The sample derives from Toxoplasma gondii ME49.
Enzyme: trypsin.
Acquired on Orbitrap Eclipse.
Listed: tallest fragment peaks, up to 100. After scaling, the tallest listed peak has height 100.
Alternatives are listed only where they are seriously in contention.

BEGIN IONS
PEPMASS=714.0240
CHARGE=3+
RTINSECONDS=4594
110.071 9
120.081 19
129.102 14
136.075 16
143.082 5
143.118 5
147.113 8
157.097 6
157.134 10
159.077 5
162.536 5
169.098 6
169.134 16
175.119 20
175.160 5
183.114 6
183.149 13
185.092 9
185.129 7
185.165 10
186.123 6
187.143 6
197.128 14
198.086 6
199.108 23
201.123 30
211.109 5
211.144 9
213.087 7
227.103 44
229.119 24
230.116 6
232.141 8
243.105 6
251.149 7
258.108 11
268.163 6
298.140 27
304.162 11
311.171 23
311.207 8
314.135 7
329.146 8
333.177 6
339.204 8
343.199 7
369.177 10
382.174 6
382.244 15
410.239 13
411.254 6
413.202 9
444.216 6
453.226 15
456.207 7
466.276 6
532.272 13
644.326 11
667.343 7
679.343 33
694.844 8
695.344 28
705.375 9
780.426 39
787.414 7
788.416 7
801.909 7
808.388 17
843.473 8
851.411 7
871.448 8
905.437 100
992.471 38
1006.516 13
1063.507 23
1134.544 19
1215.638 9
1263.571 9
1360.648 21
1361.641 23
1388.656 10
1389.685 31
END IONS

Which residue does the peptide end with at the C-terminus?
R (arginine).

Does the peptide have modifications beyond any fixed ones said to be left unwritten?
No modifications to list.

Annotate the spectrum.
175.119 [y1 +R], 304.162 [y2 +E], 532.272 [y4 +VE], 679.343 [y5 +F], 808.388 [y6 +E], 905.437 [y7 +P], 453.226 [y7^2+], 992.471 [y8 +S], 1063.507 [y9 +A], 1134.544 [y10 +A], 1360.648 [y12 +PE], 185.129 [b2 +LA], 667.343 [b8], 780.426 [b9 +L], 1006.516 [b11 +PE], 444.216 [y7-H2O^2+], 157.134 [a2], 230.116 [AAS internal], 258.108 [AGE internal], 298.140 [PEA internal], 314.135 [SPE internal], 329.146 [AGEA internal], 339.204 [AGPL internal], 369.177 [PEAA internal], 456.207 [PEAAS internal], 120.081 [imm. F], 1361.641 [y12 13C]

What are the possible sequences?
LAGEAAGPLPEAASPEFVEER - near certain, 99%

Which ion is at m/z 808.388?
For m/z 808.388, the assignment is y6: the last 6 residues (EFVEER), charge 1+.

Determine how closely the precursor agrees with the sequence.
Computed m/z 714.0234, giving +0.8 ppm error.

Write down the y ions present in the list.
y1, y2, y4, y5, y6, y7, y8, y9, y10 and y12.

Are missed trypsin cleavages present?
None.